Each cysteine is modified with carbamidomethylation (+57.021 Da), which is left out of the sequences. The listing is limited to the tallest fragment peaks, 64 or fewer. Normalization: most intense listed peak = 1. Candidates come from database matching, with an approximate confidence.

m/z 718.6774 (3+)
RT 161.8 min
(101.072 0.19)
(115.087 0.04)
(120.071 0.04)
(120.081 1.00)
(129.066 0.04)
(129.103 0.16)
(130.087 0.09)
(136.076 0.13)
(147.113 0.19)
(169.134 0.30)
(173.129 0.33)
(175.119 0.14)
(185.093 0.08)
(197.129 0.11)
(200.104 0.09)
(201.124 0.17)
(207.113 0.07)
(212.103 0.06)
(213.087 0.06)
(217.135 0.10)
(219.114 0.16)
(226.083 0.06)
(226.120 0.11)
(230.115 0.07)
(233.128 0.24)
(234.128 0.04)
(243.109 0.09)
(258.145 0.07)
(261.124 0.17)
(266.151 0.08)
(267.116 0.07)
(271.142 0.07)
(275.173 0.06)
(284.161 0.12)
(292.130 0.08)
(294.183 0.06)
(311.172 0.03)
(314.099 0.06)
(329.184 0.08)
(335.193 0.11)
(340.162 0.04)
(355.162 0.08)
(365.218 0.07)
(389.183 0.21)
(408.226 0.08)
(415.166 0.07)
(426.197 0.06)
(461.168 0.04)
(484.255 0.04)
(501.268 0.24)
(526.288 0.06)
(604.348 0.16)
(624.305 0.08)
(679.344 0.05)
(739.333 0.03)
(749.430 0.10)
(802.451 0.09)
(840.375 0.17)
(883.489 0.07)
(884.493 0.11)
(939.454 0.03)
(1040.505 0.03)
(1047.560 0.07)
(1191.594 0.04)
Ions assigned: 147.113 (y1 +K), 335.193 (y3 +TS), 624.305 (y6 +SAM), 739.333 (y7 +D), 840.375 (y8 +T), 939.454 (y9 +V), 1040.505 (y10 +T), 314.099 (b3 +[Gln->pyro-Glu]-QDS), 461.168 (b4 +F), 129.103 (y1-H2O), 130.087 (y1-NH3), 266.151 (int. PVS-H2O), 284.161 (int. PVS), 311.172 (int. QTV-H2O), 329.184 (int. QTV), 526.288 (int. PVSLE), 101.072 (Imm-Q), 120.081 (Imm-F)
Call: [Gln->pyro-Glu]-QDSFPVSLEQTVTDSAMTSK (90%)
Modifications: cyclisation to pyroglutamate on the N-terminus | Chemical formula: C91H144N22O36S | Calculated monoisotopic mass: 2152.9834 Da | Explained intensity: 36% | Bonds covered: 9 of 19 | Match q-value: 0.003 | Protein: Microtubule-associated protein (MAP2, A0ABI7YUH5) | Order not fixed by the main ion series: Q1-S3, P5-Q10, S15-M17, T18-S19

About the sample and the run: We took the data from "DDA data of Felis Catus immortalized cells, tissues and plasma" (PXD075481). The sample material stems from Felis catus. Enzyme used for proteolysis: trypsin. These are HCD spectra acquired on Q Exactive HF.